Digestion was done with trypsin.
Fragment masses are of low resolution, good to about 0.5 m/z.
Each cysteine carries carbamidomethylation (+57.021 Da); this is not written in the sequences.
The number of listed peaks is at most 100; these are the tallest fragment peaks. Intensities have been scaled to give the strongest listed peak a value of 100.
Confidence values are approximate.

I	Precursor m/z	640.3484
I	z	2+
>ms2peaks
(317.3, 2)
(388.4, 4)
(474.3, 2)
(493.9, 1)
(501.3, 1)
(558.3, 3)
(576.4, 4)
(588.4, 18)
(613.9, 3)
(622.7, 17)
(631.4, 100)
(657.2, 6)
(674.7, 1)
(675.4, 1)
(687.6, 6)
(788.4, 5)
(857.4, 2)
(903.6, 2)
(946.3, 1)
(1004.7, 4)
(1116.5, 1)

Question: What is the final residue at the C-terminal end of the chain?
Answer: K = lysine.

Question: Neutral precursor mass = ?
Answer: It comes to 1278.682 Da, via (m/z − 1.00728) × 2.

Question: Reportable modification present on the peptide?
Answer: Nope.

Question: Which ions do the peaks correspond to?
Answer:
| m/z | ion |
|---|---|
| 317.3 | y3 +GLK |
| 388.4 | y4 +A |
| 501.3 | y5 +I |
| 588.4 | y6 +S |
| 687.6 | y7 +V |
| 1004.7 | y10 +TDT |
| 474.3 | b4-H2O |
| 675.4 | b6-NH3 |
| 631.4 | prec-H2O^2 |

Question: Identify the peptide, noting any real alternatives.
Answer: QFTDTVSIAGLK
Probability correct: 99%
Other contenders: none found